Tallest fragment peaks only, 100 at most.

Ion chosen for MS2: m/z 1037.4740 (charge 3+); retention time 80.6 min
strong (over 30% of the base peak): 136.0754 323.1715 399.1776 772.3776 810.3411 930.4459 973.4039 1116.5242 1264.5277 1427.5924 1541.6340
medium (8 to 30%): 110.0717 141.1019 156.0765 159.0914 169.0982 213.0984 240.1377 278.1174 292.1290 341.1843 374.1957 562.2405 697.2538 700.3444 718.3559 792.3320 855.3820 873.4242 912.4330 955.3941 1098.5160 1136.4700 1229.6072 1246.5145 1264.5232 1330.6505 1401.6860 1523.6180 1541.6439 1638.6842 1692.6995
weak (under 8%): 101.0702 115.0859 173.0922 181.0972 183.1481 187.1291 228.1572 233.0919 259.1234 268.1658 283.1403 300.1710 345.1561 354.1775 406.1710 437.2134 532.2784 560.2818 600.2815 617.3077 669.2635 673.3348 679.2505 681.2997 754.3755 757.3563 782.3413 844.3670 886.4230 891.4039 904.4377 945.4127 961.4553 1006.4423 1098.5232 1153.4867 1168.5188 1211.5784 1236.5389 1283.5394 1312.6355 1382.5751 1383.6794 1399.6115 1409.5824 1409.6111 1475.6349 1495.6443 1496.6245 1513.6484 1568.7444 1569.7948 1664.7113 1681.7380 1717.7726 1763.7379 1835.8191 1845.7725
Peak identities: 156.0765 y1 +H | 213.0984 y2 +G | 399.1776 y3 +W | 562.2405 y4 +Y | 772.3776 y6 +PL | 873.4242 y7 +T | 437.2134 y7++ | 930.4459 y8 +G | 1116.5242 y9 +W | 1229.6072 y10 +I | 1330.6505 y11 +T | 1401.6860 y12 +A | 1569.7948 y14 +PA | 697.2538 b5 | 810.3411 b6 +L | 973.4039 b7 +Y | 1136.4700 b8 +Y | 1264.5277 b9 +Q | 1427.5924 b10 +Y | 1541.6340 b11 +N | 1638.6842 b12 +P | 912.4330 y8-H2O | 1098.5160 y9-H2O | 1312.6355 y11-H2O | 1383.6794 y12-H2O | 679.2505 b5-H2O | 792.3320 b6-H2O | 955.3941 b7-H2O | 1246.5145 b9-H2O | 1409.5824 b10-H2O | 1523.6180 b11-H2O | 1692.6995 b13-NH3 | 1763.7379 b14-NH3 | 669.2635 a5 | 782.3413 a6 | 945.4127 a7 | 1236.5389 a9 | 141.1019 int(PA-CO) | 169.0982 int(PA) | 173.0922 int(AT) | 283.1403 int(NPA) | 292.1290 int(YQ) | 300.1710 int(IW) | 341.1843 int(PAAT) | 345.1561 int(WGT) | 354.1775 int(NPAA) | 406.1710 int(QYN) | 617.3077 int(PLYWG) | 101.0702 imm. Q | 110.0717 imm. H | 136.0754 imm. Y | 159.0914 imm. W
ID: EEDWHLYYQYNPAATIWGTPLYWGH
Reliability: firm, 99%
Elemental formula: C150H192N34O40 | Theoretical neutral mass: 3109.4035 Da | Bonds covered: 19 of 24 | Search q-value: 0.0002 | Observed mass: 3109.400 Da | Peptide ends: one end was not made by the enzyme

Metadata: Proteolytic enzyme: trypsin.